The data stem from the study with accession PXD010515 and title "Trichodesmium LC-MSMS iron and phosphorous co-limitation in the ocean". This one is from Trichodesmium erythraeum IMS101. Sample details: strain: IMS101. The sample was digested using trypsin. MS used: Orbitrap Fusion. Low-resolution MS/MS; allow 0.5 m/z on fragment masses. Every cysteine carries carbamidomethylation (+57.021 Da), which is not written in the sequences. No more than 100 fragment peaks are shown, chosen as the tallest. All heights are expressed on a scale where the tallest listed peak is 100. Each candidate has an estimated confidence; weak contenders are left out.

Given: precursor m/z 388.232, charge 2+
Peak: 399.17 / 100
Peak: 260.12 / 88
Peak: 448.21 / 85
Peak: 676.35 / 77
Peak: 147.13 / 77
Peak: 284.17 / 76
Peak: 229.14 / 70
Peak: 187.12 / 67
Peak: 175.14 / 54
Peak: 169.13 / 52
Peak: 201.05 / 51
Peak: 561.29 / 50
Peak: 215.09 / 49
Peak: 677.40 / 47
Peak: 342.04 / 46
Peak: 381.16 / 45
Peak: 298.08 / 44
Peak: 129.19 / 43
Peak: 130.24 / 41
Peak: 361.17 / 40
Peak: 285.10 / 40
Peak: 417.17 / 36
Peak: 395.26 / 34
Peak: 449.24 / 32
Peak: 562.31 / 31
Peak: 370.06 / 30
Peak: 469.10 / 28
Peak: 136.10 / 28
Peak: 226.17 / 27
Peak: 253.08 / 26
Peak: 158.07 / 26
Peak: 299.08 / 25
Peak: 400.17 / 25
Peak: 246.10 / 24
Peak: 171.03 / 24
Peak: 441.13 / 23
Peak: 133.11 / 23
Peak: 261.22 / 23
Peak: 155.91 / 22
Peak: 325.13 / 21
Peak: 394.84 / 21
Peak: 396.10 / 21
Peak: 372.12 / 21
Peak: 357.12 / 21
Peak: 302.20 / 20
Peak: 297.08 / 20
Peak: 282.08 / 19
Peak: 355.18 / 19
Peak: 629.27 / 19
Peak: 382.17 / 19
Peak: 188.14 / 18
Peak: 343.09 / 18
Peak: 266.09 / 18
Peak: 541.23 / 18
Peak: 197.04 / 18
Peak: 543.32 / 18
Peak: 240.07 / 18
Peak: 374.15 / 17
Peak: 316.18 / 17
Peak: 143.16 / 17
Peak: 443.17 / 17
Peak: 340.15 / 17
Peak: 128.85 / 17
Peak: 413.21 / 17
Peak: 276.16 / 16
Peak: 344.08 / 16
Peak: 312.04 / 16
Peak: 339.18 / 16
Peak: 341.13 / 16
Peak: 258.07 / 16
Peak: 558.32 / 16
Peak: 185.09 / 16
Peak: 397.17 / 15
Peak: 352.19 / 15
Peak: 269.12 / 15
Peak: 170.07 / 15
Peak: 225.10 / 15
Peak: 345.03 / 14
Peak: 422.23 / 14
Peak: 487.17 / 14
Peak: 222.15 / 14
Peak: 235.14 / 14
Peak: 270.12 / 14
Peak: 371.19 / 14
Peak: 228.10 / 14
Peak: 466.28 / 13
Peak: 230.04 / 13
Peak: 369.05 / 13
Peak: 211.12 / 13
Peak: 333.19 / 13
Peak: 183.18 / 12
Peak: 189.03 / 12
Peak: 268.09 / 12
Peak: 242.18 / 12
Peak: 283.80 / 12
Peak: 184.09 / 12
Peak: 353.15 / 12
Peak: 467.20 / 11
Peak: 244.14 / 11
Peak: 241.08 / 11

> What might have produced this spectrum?
VDLSTLK, 0.99

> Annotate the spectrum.
147.13	y1
187.12	a2
197.04	b2-H2O
215.09	b2
260.12	y2
361.17	y3
448.21	y4
449.24	y4 13C
561.29	y5
629.27	b6
676.35	y6

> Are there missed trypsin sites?
Zero.

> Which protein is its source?
Dihydrolipoamide acetyltransferase component of pyruvate dehydrogenase complex (Tery_1831, Q114I7), residues 145 to 151.

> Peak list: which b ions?
b2 and b6.